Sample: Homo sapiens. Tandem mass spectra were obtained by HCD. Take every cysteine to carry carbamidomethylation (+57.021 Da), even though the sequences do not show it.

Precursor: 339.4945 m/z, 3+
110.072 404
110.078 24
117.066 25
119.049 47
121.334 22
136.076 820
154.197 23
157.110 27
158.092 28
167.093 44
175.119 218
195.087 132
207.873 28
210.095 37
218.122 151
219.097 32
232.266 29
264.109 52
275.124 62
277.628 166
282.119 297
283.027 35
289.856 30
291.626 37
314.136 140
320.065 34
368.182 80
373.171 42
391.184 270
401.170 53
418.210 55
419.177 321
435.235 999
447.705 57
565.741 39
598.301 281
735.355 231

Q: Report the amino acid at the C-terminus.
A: Arginine [R].

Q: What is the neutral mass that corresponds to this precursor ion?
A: 1015.462 Da, obtained as 3 × (m/z − 1.00728).

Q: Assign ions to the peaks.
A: 175.119: y1 +R, 435.235: y3 +PY, 218.122: y3++, 598.301: y4 +Y, 735.355: y5 +H, 368.182: y5++, 282.119: b3 +SGH, 419.177: b4 +H, 210.095: b4++, 291.626: b5++ +Y, 157.110: y1-H2O, 158.092: y1-NH3, 418.210: y3-NH3, 264.109: b3-H2O, 401.170: b4-H2O, 117.066: a2, 391.184: a4, 167.093: int. GH-CO, 195.087: int. GH, 275.124: int. HH, 110.072: Imm-H, 136.076: Imm-Y

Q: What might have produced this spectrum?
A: SGHHYPYR [confident, 98%]

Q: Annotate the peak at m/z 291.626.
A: Peak m/z 291.626 -> b5++: the first 5 residues (SGHHY), charge 2+.

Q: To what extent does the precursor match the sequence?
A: Compared with the calculated m/z (339.4947), the error amounts to -0.7 ppm.

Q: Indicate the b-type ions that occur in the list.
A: b3, b4 and b5.